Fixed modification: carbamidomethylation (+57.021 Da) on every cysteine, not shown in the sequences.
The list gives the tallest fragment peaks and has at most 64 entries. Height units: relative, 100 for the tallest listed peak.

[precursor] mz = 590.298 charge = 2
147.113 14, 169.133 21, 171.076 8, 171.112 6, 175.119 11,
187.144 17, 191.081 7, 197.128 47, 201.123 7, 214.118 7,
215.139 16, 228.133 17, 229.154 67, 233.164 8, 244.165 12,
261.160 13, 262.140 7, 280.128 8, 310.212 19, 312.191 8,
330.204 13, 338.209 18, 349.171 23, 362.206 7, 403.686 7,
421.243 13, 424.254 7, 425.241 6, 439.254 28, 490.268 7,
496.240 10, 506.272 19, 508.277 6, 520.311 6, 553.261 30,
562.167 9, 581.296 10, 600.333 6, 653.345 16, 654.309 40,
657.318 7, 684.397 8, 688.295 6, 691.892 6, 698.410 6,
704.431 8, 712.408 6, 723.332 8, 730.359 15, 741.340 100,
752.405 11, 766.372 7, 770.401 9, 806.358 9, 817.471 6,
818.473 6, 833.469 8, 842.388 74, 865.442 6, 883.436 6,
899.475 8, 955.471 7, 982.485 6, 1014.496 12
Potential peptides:
* (-17.03)-QILTSTGFSDK 0.99
Molecular formula: C52H82N12O19 | Theoretical neutral mass: 1178.5819 Da | Intensity explained: 52% | Cleavages seen: 9 of 10 | Order taken from the database: Q1-I2
Fragment matches: [(147.113, "y1 +K"), (262.140, "y2 +D"), (349.171, "y3 +S"), (496.240, "y4 +F"), (553.261, "y5 +G"), (654.309, "y6 +T"), (741.340, "y7 +S"), (842.388, "y8 +T"), (955.471, "y9 +L"), (338.209, "b3 +(-17.03)-QIL"), (439.254, "b4 +T"), (723.332, "y7-H2O"), (421.243, "b4-H2O"), (508.277, "b5-H2O"), (197.128, "a2"), (310.212, "a3"), (581.296, "precursor-H2O++"), (187.144, "LT-CO internal"), (215.139, "LT internal")]

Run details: Sample species: Homo sapiens. Sample conditions: strain: NB4; material: cells; medium: RPMI-1640; method: label-free nanoLC-MS/MS, Q Exactive, Top10 HCD. How were the ions fragmented? By HCD.